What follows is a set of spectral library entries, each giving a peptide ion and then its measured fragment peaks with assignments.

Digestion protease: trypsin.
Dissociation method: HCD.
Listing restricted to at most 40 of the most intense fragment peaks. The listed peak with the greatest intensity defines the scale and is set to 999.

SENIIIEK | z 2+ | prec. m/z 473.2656
(101.070, 54) (102.055, 99) [imm E] (110.071, 104) (120.081, 69) (126.055, 165) (129.102, 300) [y1-H2O] (130.086, 136) [y1-NH3] (131.082, 165) (144.065, 71) (147.112, 336) [y1]
(154.049, 247) (159.076, 72) (171.076, 251) (187.108, 53) (187.144, 108) (189.065, 50) (189.087, 999) [a2] (189.107, 68) (199.181, 83) [internal II-CO] (200.139, 216) [internal NI-CO]
(215.102, 62) (217.082, 456) [b2] (227.175, 118) [internal II] (228.134, 362) [internal NI] (240.132, 48) (243.134, 64) [internal IE] (258.144, 255) [y2-H2O] (276.154, 288) [y2] (324.185, 54) (331.124, 153) [b3]
(341.218, 332) [internal NII] (388.201, 60) (389.239, 362) [y3] (390.248, 58) [y3 13C] (430.228, 59) (502.324, 303) [y4] (615.408, 77) [y5] (643.372, 85) (712.421, 72) [y6-NH3] (729.446, 353) [y6]
Probability correct: 0.99